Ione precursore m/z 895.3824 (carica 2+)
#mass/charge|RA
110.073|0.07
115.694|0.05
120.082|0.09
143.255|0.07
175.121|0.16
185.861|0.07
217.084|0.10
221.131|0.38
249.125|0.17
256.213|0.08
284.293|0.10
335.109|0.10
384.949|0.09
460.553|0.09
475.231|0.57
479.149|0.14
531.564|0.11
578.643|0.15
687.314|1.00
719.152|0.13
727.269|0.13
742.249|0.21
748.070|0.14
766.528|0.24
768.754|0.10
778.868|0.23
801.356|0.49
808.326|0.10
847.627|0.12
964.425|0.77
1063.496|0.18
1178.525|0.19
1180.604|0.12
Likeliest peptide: TFDTM(ox)DVYNPDGQDR
Confidence: 0.99
PTMs: oxidation on M5
Chemical formula: C74H108N20O30S
Error: +13.5 ppm
Bonds covered: 8 of 14
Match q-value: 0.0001
Order not shown by the fragments: T1-F2, D3-M5, P10-D11, G12-D14
Peak labels:
687.314 y6
964.425 y8
475.231 y4
801.356 y7
221.131 a2
1178.525 y10
1063.496 y9
249.125 b2
175.121 y1
479.149 int. DTM(ox)D
727.269 b6
217.084 int. DT
808.326 b7-H2O
120.082 F immonium

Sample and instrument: Digestion protease: trypsin. Instrument and fragmentation method: Orbitrap Fusion, HCD.